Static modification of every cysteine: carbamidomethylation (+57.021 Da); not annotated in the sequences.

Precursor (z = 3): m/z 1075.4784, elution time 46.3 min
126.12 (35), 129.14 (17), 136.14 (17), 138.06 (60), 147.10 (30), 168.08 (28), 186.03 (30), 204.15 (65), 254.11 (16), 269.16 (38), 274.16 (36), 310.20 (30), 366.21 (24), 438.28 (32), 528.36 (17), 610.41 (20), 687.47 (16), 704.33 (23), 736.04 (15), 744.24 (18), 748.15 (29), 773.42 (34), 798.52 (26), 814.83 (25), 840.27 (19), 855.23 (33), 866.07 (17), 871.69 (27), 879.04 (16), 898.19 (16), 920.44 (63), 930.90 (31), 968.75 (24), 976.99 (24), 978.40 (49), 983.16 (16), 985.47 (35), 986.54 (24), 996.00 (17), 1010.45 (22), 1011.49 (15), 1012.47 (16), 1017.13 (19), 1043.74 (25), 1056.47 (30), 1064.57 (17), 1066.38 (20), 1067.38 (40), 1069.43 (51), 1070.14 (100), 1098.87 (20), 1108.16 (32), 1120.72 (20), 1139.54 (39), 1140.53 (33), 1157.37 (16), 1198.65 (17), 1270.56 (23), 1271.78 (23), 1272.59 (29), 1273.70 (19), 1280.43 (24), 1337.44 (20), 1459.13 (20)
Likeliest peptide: RPDIQYPDATDEDITSHMESEELNGAYK (almost certain)
PTMs: none
Calculated monoisotopic mass: 3223.4252 Da
Error: -3.7 ppm
Share of listed intensity explained: 47%
Backbone bonds with an ion: 18 of 27
Source protein: Osteopontin (SPP1, P10451)
Protein positions: 176-203
Labelled peaks: parent-H2O³⁺ (1069.43); b17²⁺ (978.40); y10 (1139.54); b8 (985.47); b6 (773.42); y10 13C (1140.53); y15²⁺ (855.23); y4 (438.28); b19²⁺ (1108.16); y2 (310.20); y1 (147.10); b9 (1056.47); b11 (1272.59); y14²⁺ (798.52); b18²⁺ (1043.74); b22²⁺ (1280.43); y17²⁺ (976.99); b8 13C (986.54); b22-H2O²⁺ (1271.78); y11 (1270.56); y12²⁺ (704.33); y9 (1010.45); y20²⁺ (1120.72); b23²⁺ (1337.44); b5 (610.41); b11 13C (1273.70); a1 or y1-H2O (129.14); immonium Y (136.14); b15²⁺ (866.07); b2 (254.11); y9 13C (1011.49)

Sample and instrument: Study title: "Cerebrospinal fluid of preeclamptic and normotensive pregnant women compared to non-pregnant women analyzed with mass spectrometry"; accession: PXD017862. Species: Homo sapiens. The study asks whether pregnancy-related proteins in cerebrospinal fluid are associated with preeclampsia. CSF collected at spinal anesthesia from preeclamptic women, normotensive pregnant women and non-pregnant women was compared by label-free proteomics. Recorded for this sample: material: cerebrospinal fluid; clinical group: preeclampsia. Protease for the digest: trypsin. Instrument of acquisition: Orbitrap Fusion Lumos. Fragment tolerance: 0.5 m/z.